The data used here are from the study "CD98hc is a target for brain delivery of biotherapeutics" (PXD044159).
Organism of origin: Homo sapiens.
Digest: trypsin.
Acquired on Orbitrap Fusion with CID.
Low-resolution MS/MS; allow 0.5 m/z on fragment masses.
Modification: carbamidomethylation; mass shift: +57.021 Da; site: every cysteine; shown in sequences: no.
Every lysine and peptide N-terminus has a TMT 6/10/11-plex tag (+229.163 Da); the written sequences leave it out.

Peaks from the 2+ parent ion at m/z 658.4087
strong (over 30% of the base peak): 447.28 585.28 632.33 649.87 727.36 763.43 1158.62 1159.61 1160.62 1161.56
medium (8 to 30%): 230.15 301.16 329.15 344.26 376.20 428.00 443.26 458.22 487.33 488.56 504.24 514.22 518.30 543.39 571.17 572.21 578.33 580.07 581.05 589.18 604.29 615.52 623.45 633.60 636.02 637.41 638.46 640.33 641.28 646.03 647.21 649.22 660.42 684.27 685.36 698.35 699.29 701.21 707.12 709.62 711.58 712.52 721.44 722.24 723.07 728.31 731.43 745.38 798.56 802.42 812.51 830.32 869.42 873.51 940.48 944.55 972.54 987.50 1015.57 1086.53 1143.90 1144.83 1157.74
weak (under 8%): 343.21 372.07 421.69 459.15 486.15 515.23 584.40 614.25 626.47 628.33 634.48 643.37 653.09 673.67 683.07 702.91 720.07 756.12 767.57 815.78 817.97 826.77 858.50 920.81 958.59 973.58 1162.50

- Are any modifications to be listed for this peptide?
  No, none.

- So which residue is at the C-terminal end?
  That is lysine (K).

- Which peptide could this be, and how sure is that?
  AAAAAAAAAAK - 0.99

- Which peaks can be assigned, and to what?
  585.28 → b(5)
447.28 → y(2)
727.36 → b(7)
376.20 → y(1)
940.48 → b(10)
443.26 → b(3)
514.22 → b(4)
802.42 → y(7)
873.51 → y(8)
1015.57 → y(10)
301.16 → b(1)
731.43 → y(6)
589.18 → y(4)
518.30 → y(3)
869.42 → b(9)
944.55 → y(9)
344.26 → a(2)
728.31 → b(7)+i
660.42 → y(5)
372.07 → b(2)
643.37 → y(5)-NH3
515.23 → b(4)+i
628.33 → a(6)